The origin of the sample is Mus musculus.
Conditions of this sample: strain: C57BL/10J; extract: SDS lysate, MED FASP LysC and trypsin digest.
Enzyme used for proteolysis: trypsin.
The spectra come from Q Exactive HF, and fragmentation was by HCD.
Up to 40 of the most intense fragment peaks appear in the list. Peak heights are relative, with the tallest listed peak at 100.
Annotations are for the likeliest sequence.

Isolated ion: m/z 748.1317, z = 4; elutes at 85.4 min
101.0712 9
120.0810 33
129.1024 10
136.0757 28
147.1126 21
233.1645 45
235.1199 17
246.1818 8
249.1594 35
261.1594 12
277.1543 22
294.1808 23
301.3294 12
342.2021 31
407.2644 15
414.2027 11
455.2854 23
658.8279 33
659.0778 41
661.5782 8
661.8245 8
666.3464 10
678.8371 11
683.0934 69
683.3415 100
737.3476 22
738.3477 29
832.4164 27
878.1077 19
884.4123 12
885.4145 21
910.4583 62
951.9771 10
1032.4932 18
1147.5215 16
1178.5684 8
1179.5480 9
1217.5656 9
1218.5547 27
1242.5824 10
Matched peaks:
* 101.0712 = Imm-Q
* 120.0810 = Imm-F
* 129.1024 = y1-H2O
* 136.0757 = Imm-Y
* 147.1126 = y1
* 233.1645 = a2
* 246.1818 = y2
* 261.1594 = b2
* 658.8279 = y23^4
* 659.0778 = y23^4 13C
* 666.3464 = y5
* 683.0934 = y24^4
* 683.3415 = y24^4 13C
* 832.4164 = y22^3
* 878.1077 = y23^3
* 910.4583 = y24^3
* 951.9771 = y17^2
Candidates, best first:
1. LFPHCGRLYPEGLAQLARADDYEQVK: 90%
Modified residues: none; Calculated mass: 2988.4916 Da; Intensity explained: 57%; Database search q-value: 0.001; Order not shown by the fragments: L1-F2, C5-Y9, P10-D21, Y22-Q24